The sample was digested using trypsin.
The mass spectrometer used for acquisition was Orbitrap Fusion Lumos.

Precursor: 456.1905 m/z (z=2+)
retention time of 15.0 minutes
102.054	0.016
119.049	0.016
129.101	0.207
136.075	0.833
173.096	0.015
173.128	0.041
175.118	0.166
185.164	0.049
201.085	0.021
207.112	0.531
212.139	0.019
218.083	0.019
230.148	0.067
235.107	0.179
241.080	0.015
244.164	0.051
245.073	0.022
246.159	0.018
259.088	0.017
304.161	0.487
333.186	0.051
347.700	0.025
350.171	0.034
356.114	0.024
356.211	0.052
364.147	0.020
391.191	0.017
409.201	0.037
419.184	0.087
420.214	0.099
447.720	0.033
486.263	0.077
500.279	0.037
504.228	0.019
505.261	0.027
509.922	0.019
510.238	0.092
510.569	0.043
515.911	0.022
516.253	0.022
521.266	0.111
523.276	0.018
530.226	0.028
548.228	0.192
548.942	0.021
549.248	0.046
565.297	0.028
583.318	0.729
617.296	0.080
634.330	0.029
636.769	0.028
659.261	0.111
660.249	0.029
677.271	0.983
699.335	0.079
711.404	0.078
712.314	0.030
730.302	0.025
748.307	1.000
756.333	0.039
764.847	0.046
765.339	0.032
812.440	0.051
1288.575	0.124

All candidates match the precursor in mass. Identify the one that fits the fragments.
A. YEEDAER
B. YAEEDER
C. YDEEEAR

YAEEDER, option B. Match counts for b and y ions: 3 for A, 8 for B and 3 for C.

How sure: confident, 99%
Annotation: 102.054 -> E immonium, 136.075 -> Y immonium, 175.118 -> y_1, 201.085 -> AE internal, 207.112 -> a_2, 235.107 -> b_2, 304.161 -> y_2, 364.147 -> b_3, 419.184 -> y_3, 548.228 -> y_4, 659.261 -> y_5-H2O, 660.249 -> y_5-NH3, 677.271 -> y_5, 730.302 -> y_6-H2O, 748.307 -> y_6